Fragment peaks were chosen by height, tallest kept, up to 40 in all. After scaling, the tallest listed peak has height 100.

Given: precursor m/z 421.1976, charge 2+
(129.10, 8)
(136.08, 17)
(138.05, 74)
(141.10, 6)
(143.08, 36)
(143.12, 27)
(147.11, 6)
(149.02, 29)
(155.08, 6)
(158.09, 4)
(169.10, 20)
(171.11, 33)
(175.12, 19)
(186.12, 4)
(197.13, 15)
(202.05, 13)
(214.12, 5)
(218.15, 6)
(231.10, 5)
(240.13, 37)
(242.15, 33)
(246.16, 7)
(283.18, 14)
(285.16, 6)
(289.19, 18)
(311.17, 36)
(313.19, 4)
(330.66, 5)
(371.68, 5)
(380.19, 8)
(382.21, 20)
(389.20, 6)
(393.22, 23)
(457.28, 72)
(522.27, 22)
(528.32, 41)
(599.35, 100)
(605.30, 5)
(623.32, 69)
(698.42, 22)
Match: AM[Oxidation]TEFAR [99%]
Mods: oxidation on M2
Formula: C35H56N10O12S
Monoisotopic mass: 840.3800 Da
Precursor error: +0.8 ppm
Share of listed intensity explained: 18%
Bond coverage: 5 of 6
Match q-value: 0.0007
Species: Candidatus Thiodictyon
Precursor neutral mass: 840.381 Da
Fragment ions: 623.32 [y_5], 393.22 [y_3], 522.27 [y_4], 175.12 [y_1], 246.16 [y_2], 155.08 [b_2-64], 389.20 [parent-64^2], 605.30 [y_5-18], 158.09 [y_1-17]
Further peaks fit a co-eluting peptide: AAVAAPAAAK, 2+, precursor 420.75. Ions: 143.08 [b_2], 147.11 [y_1], 218.15 [y_2], 242.15 [b_3], 289.19 [y_3], 313.19 [b_4], 457.28 [y_5], 528.32 [y_6], 599.35 [y_7], 698.42 [y_8]

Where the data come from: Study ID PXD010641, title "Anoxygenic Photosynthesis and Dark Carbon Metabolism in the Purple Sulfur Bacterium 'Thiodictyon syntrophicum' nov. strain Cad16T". Organism(s): Candidatus Thiodictyon syntrophicum str. Cad16. Sample details: strain: Cad16T; genome: GCA_002813775.1; material: cells from in situ dialysis bag culture; medium: autotrophic Pfennig's medium II; setting: Lake Cadagno chemocline, in situ. Protein digestion was performed with trypsin. Instrument: Q Exactive; fragmentation: HCD.